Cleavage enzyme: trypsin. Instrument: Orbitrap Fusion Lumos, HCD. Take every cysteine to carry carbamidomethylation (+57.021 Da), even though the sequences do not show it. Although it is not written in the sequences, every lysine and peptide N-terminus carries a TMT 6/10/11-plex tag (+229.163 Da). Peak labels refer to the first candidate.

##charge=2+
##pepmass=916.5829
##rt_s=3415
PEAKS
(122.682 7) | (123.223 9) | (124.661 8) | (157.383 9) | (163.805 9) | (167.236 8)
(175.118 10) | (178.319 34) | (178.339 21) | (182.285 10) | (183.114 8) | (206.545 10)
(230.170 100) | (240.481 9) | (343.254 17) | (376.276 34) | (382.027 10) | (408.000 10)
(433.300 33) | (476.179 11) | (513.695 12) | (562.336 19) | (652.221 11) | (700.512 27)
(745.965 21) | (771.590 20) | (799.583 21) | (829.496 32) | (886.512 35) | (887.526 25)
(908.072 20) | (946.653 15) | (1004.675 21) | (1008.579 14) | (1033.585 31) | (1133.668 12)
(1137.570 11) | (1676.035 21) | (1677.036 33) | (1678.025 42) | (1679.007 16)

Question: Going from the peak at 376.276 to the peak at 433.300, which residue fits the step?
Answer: The interval measures 57.024 and matches glycine (G), residue mass 57.021.

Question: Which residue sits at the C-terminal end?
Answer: Lysine (K)

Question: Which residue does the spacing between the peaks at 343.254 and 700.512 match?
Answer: The residue mass of lysine (K) with a TMT 6/10/11-plex tag is 357.258, which matches the gap of 357.258.

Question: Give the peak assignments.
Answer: y1 (376.276); y2 (433.300); y3 (562.336); y6 (829.496); y7 (886.512); y8 (1033.585); b1 (343.254); b2 (700.512); b3 (799.583); b4 (946.653); a3 (771.590); p-NH3²⁺ (908.072); intact tag (230.170)

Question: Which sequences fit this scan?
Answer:
1. IKVFGPGIEGK - 99%

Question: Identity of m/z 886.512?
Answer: That peak, m/z 886.512, is y7: the last 7 residues (GPGIEGK), charge 1+.

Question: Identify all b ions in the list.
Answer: b1, b2, b3 and b4.